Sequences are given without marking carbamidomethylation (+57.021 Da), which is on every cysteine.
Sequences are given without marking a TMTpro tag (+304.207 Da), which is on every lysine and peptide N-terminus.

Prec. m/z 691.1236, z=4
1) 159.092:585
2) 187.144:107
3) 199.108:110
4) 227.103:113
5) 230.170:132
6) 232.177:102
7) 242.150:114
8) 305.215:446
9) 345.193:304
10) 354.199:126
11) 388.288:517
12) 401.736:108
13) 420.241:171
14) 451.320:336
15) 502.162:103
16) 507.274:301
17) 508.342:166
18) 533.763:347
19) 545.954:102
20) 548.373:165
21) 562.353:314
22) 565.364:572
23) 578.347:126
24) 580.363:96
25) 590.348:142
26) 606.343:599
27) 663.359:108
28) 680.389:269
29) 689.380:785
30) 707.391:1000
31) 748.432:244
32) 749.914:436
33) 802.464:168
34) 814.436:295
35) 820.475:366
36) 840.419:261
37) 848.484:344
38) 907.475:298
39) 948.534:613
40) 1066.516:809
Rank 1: DSVTLQWEKPECDGGK
Conf.: 0.99
Modified residues: only the fixed ones
Calculated monoisotopic mass: 2760.4574 Da
Precursor error: +2.8 ppm
Backbone bonds with an ion: 14 of 15
Protein's organism: Mus musculus
Residues whose order the peaks leave open: P10-E11
Ion assignments:
159.09	immonium W
199.11	internal PE-CO
227.10	internal PE
242.15	internal LQ
305.22	whole tag
420.24	b_1
451.32	y_1
502.16	internal PECD
507.27	b_2
508.34	y_2
533.76	y_7^2+
562.35	internal EK
565.36	y_3
578.35	a_3
606.34	b_3
663.36	y_4-NH3
680.39	y_4
689.38	b_4-H2O
707.39	b_4
748.43	internal WEK
749.91	y_8^2+
802.46	b_5-H2O
814.44	y_9^2+
820.48	b_5
840.42	y_5
848.48	b_9^2+
907.48	y_10^2+
948.53	b_6
1066.52	y_7

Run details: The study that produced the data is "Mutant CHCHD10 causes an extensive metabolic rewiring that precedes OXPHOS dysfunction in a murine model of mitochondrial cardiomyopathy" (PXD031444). Sample source (organism): Mus musculus. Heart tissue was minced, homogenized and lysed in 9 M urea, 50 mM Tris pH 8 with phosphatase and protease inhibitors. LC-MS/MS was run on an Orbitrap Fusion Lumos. The sample: material: heart. Enzyme used for proteolysis: trypsin. Acquired on Orbitrap Fusion Lumos with HCD.